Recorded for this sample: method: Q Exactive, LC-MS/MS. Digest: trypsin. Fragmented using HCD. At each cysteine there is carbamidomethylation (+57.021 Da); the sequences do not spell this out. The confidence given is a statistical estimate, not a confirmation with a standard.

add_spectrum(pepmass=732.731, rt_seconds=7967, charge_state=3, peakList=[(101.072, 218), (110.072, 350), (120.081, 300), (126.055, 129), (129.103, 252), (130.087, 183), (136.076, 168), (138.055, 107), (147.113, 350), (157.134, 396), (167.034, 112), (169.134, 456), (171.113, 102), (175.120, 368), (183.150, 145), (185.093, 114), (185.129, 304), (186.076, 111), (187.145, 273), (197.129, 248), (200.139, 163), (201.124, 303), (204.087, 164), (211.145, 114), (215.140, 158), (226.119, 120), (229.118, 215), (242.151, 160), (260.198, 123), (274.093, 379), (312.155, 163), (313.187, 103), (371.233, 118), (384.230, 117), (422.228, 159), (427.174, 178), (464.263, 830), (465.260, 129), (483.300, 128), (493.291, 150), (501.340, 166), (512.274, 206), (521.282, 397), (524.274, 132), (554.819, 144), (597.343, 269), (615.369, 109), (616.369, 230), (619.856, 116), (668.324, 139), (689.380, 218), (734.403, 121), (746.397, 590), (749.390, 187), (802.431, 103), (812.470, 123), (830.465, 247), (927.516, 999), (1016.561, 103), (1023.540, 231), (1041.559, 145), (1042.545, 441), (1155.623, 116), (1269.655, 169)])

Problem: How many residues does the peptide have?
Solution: Length: 21 residues.

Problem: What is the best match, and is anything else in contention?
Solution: LAQAHPAGPPTLDPVN[Deamidated]DLQLK 99%

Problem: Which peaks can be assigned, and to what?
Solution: 101.072 immonium Q; 110.072 immonium H; 129.103 y1-H2O+; 130.087 y1-NH3+; 147.113 y1+; 157.134 a2+; 169.134 internal PV-CO; 185.129 b2+; 187.145 internal TL-CO; 197.129 internal PV; 201.124 internal LD-CO; 215.140 internal TL; 226.119 internal PAG; 229.118 internal LD; 242.151 internal LQ; 260.198 y2+; 312.155 internal DPV; 313.187 b3+; 371.233 y3-NH3+; 384.230 b4+; 422.228 b9++; 464.263 y8++; 493.291 a5+; 501.340 y4+; 512.274 b11-H2O++; 521.282 b5+; 524.274 internal PPTLD; 616.369 y5+; 668.324 internal PVN[Deamidated]DLQ; 689.380 b7+; 746.397 b8+; 830.465 y7+; 927.516 y8+; 1023.540 b11-H2O+; 1041.559 b11+; 1042.545 y9+; 1155.623 y10+; 1269.655 b13+

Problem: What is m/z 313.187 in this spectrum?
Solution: m/z 313.187 is due to b3+, that is, the first 3 residues (LAQ), charge 1+.